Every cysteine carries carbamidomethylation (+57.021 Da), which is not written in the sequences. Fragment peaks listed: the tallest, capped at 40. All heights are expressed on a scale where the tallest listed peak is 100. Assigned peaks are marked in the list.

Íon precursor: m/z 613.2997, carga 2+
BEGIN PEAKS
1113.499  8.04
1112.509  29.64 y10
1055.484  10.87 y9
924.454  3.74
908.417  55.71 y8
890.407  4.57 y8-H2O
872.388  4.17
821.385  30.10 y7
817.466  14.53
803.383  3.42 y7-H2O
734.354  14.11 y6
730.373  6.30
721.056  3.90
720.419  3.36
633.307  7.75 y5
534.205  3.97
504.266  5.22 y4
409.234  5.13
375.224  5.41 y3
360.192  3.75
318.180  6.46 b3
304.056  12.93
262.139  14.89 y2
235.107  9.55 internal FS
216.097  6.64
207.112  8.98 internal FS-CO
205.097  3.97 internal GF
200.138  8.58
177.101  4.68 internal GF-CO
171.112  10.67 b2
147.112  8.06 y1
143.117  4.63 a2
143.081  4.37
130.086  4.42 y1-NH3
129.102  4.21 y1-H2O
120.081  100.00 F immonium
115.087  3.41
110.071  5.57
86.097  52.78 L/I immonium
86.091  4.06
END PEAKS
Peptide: LGFSSTEEIDK - near certain
Theoretical neutral mass: 1224.5874 Da
Share of listed intensity explained: 80%
Backbone bonds with an ion: 10 of 10
Source protein: Brf1p family coiled coil protein (TGME49_232440, A0A125YMJ4)
Position in protein: 119-129
Observed mass: 1224.585 Da
Stretches of unproven order: none

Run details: The specimen is from Toxoplasma gondii. The proteins had been digested by trypsin. Acquisition was done on Q Exactive HF.